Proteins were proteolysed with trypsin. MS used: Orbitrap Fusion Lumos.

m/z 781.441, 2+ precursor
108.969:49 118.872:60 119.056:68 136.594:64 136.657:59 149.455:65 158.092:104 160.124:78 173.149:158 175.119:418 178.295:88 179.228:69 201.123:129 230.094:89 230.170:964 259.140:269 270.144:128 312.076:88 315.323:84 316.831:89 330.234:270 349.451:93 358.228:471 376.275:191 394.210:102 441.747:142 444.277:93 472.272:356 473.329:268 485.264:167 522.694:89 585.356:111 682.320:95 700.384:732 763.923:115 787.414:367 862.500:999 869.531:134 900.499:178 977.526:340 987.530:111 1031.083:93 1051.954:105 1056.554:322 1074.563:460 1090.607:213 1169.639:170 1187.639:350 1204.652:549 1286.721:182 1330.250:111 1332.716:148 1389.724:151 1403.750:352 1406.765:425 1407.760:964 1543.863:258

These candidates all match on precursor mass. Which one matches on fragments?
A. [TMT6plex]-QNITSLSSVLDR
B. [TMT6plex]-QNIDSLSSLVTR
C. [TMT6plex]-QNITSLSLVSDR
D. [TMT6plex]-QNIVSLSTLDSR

B. b and y ions that find a matching peak: 7 for A, 15 for B, 7 for C and 7 for D.

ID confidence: very high
Interpreted peaks: 862.500 is y8 | 230.170 is whole tag | 700.384 is b4 | 1204.652 is y11 | 358.228 is b1 | 1074.563 is b8 | 175.119 is y1 | 787.414 is b5 | 472.272 is b2 | 1187.639 is b9 | 977.526 is y9 | 1056.554 is b8-H2O | 330.234 is a1 | 259.140 is y2-NH3 | 1090.607 is y10 | 1286.721 is b10 | 900.499 is b6 | 1169.639 is b9-H2O | 201.123 is SL internal | 987.530 is b7 | 585.356 is b3 | 158.092 is y1-NH3 | 444.277 is a2